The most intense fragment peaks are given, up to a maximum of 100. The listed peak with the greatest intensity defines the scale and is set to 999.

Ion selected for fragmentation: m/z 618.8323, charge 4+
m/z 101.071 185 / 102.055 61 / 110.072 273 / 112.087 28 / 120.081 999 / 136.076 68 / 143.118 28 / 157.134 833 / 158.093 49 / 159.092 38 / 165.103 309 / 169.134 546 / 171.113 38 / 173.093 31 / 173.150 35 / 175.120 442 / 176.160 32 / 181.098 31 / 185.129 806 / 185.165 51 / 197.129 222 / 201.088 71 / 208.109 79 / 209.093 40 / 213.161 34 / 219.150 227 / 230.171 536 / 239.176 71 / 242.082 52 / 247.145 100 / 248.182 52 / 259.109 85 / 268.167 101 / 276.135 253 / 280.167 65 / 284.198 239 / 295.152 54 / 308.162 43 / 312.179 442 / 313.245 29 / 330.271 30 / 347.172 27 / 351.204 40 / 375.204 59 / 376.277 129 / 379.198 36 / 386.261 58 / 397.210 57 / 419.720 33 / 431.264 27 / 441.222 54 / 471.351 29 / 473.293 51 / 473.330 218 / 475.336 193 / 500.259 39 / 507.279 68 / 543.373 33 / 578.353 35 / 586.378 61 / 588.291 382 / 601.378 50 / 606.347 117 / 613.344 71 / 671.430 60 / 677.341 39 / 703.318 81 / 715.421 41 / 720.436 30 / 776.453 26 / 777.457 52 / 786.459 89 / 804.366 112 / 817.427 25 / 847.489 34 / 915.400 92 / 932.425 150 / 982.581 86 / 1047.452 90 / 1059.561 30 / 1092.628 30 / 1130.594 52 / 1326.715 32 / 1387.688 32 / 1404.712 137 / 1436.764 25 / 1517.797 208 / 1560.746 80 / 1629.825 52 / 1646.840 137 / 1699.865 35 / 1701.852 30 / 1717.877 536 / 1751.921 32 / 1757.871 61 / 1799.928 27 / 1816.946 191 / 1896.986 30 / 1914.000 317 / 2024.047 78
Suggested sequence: ALVFQPVAELK(+229.16)DQTDFEHR (0.99)
Chemical formula: C109[13C]4H175N28[15N]O33 | Intensity explained: 77% | Bond coverage: 17 of 18 | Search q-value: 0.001 | From protein: ATP-dependent 6-phosphofructokinase, muscle type (PFKM, P08237) | Residues: 717-735 | Taxon: Homo sapiens | Order not shown by the fragments: A1-L2
Annotated peaks:
- Q immonium, 101.07
- E immonium, 102.06
- H immonium, 110.07
- R-NH3 immonium, 112.09
- F immonium, 120.08
- VA-CO internal, 143.12
- a2, 157.13
- y1-NH3, 158.09
- PV-CO internal, 169.13
- VA internal, 171.11
- AE-CO internal, 173.09
- y1, 175.12
- b2, 185.13
- LV-CO internal, 185.17
- PV internal, 197.13
- AE internal, 201.09
- LV internal, 213.16
- VF-CO internal, 219.15
- whole tag, 230.17
- VF internal, 247.15
- PVA internal, 268.17
- FQ internal, 276.14
- b3, 284.20
- y2-NH3, 295.15
- y2, 312.18
- VFQ internal, 375.20
- PVAE internal, 397.21
- b4, 431.26
- y3, 441.22
- LK(+229.16) internal, 471.35
- K(+229.16)D internal, 473.29
- LK(+229.16)D internal, 586.38
- y4, 588.29
- AELK(+229.16) internal, 671.43
- y5, 703.32
- ELK(+229.16)D internal, 715.42
- y6, 804.37
- y7-NH3, 915.40
- y7, 932.43
- y8, 1047.45
- y9-NH3, 1387.69
- y9, 1404.71
- y10, 1517.80
- y11-NH3, 1629.83
- y11, 1646.84
- y12-H2O, 1699.87
- y12, 1717.88
- y13-NH3, 1799.93
- y13, 1816.95
- y14-NH3, 1896.99
- y14, 1914.00
- y15-H2O, 2024.05

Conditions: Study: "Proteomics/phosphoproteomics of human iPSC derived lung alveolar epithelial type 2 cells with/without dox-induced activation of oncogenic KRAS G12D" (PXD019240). The sample under study is from Homo sapiens. Sample conditions: strain: iPSC line with NKX2-1 GFP and SFTPC tdTomato reporters; material: iPSC-derived alveolar epithelial type 2 cells; genotype: doxycycline-inducible KRAS G12D in AAVS1; extract: whole proteome; tmt mix: doxycycline vs vehicle. Proteolytic enzyme: trypsin. The mass spectrometer was Q Exactive HF-X. These are deconvoluted peaks, so an ion of higher charge, the precursor included, can appear at its 1+ m/z.